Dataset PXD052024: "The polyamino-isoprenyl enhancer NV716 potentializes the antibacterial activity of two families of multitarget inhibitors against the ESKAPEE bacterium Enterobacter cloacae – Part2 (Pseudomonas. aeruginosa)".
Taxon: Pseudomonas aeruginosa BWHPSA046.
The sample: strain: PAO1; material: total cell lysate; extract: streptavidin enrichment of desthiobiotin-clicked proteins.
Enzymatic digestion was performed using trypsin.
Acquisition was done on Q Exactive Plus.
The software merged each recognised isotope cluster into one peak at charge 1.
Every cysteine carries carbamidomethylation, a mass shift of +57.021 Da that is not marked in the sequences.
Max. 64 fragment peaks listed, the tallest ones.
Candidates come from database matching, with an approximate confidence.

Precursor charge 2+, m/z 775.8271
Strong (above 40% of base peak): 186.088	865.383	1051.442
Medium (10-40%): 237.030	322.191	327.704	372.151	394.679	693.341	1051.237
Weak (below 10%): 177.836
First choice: ANADQGEGDQNEFR
P(correct): 90%
Chemical formula: C61H91N21O27
Mass error: +0.2 ppm
Source protein: Porin D (oprD, P32722)
Protein positions: 420-433
Protein's organism: Pseudomonas aeruginosa
Peaks accounted for: 186.088: b2, 322.191: y2, 372.151: b4, 693.341: y5, 865.383: y7, 1051.442: y9